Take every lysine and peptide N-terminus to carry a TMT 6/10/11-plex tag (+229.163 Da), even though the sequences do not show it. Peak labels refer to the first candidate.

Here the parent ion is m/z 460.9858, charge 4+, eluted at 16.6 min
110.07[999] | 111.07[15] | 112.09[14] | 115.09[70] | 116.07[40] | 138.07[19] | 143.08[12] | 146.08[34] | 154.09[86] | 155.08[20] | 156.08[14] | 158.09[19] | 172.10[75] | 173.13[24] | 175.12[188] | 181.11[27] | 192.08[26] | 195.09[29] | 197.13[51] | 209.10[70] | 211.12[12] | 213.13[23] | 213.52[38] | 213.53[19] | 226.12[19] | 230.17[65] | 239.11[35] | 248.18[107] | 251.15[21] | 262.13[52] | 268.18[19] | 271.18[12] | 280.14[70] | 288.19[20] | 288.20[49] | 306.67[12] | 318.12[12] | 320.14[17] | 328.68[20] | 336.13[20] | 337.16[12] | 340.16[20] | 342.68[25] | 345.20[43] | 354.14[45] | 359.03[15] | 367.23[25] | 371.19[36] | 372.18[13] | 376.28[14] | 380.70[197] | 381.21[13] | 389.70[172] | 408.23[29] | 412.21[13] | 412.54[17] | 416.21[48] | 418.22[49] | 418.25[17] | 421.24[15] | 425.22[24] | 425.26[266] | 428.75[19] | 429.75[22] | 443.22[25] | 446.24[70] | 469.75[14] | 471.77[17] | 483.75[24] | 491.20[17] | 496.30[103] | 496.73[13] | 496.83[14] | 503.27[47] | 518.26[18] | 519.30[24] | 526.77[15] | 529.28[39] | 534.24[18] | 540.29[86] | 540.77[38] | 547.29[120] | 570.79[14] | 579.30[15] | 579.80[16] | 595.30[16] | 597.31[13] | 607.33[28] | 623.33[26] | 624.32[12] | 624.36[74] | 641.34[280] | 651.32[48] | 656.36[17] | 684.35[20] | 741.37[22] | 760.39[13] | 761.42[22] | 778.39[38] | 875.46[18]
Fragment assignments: {"y1+ +R": 175.12, "y2+ +L": 288.20, "y3+ +H": 425.26, "y3++": 213.13, "y4+ +A": 496.30, "y5+ +Q": 624.36, "y6+ +H": 761.42, "y6++": 381.21, "y7+ +N": 875.46, "y10++ +GPQ": 579.30, "b1+ +D": 345.20, "b2+ +T": 446.24, "b3+ +T": 547.29, "b4+ +H": 684.35, "b4++": 342.68, "b5+ +G": 741.37, "b5++": 371.19, "b7++ +PQ": 483.75, "b8++ +N": 540.77, "y1-NH3+": 158.09, "y2-NH3+": 271.18, "y3-NH3+": 408.23, "y5-NH3+": 607.33, "y10-NH3++": 570.79, "b3-H2O+": 529.28, "a2+": 418.25, "a3+": 519.30, "a4+": 656.36, "internal-GP": 155.08, "internal-AH-CO": 181.11, "internal-HG": 195.09, "internal-AH": 209.10, "internal-TH-CO": 211.12, "internal-PQ": 226.12, "internal-TH": 239.11, "internal-HL": 251.15, "internal-HQA": 337.16, "internal-TTH": 340.16, "immonium H": 110.07, "immonium R-NH3": 112.09, "cleaved tag": 230.17, "y10++ isotope": 579.80}
Proposed sequence: DTTHGPQNHQAHLR, probability 99%
Modifications: only the fixed ones | Elemental formula: C74[13C]4H122N27[15N]O24 | Precursor mass error: -8.2 ppm | Intensity explained: 54% | Bond coverage: 12 of 13 | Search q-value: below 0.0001 | Protein's organism: Equus caballus | Observed mass: 1839.914 Da

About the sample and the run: Material from Equus caballus was analysed. The sample: strain: Warmblood; material: gluteus medius muscle; mixed groups: myofibrillar myopathy and control horses in one TMT10 set; extract: RIPA buffer protein extract, tryptic peptides. Digestion: trypsin. Instrument of acquisition: Q Exactive HF.